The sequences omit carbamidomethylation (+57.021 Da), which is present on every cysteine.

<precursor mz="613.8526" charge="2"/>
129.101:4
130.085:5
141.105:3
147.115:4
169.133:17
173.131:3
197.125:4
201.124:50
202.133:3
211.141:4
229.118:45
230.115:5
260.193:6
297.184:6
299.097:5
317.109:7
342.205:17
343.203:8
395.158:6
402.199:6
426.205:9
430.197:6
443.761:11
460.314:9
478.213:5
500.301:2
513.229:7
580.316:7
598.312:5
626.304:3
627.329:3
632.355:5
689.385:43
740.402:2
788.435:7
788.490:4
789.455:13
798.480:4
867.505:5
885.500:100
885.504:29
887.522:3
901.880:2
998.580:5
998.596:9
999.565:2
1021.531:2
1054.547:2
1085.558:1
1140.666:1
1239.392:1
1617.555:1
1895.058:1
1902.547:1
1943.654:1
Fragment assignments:
- y1-H2O, 129.10
- y1-NH3, 130.09
- y1, 147.12
- a2, 201.12
- b2, 229.12
- y2, 260.19
- internal-GGDS, 317.11
- b3, 342.21
- y4, 460.31
- internal-PVGGDS, 513.23
- y6, 632.36
- y7, 689.39
- y8, 788.44
- y9-H2O, 867.51
- y9, 885.50
- y10, 998.58
Candidate peptides: {"DLLPVGGDSLLK": 0.99}
Elemental formula: C55H95N13O18
Theoretical neutral mass: 1225.6918 Da
Error: -0.9 ppm
Share of listed intensity explained: 48%
Order not shown by the fragments: D1-L2, G7-D8, S9-L10

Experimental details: Experimental condition: organism: Hordeum vulgare; material: seed embryo; extract: phosphopeptide enrichment (HAMMOC). Proteins were subjected to digestion with trypsin. Instrument = TripleTOF 5600.